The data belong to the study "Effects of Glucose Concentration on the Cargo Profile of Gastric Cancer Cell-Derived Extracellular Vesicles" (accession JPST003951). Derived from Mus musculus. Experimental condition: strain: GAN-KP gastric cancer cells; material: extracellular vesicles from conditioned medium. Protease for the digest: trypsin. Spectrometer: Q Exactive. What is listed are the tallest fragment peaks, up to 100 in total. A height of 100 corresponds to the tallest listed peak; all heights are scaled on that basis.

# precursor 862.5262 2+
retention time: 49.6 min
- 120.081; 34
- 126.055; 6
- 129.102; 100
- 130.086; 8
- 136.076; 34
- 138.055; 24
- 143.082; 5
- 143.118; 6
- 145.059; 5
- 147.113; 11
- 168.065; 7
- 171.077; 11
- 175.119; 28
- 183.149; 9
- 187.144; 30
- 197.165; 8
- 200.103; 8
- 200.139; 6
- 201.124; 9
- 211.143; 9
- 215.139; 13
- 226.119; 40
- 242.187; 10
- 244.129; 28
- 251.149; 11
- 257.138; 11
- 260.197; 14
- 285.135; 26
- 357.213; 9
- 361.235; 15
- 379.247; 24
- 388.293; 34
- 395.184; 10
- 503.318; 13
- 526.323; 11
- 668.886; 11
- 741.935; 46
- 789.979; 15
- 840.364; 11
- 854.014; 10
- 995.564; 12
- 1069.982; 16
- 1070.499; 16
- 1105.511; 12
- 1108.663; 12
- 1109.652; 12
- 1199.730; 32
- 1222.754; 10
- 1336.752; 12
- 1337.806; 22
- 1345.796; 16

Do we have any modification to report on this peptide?
Modifications to report: none.

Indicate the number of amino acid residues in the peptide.
It has 14 residues.

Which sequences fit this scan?
1. KLHFQVELLLDKLK - very strong, 99%

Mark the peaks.
120.081 imm. F
129.102 y(1)-H2O
130.086 y(1)-NH3
147.113 y(1)
242.187 b(2)
260.197 y(2)
357.213 internal LDK
361.235 b(3)-H2O
379.247 b(3)
388.293 y(3)
503.318 y(4)
526.323 b(4)
668.886 b(11)^2
741.935 y(12)^2
789.979 y(13)-NH3^2
854.014 prec-NH3^2
995.564 b(8)
1108.663 b(9)
1336.752 b(11)
1345.796 y(11)

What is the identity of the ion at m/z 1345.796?
The signal at m/z 1345.796 corresponds to y(11), namely the last 11 residues (FQVELLLDKLK), charge 1+.

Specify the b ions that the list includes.
b2, b3, b4, b8, b9 and b11.

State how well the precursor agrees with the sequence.
The computed m/z is 862.5271; the error is therefore -1.0 ppm.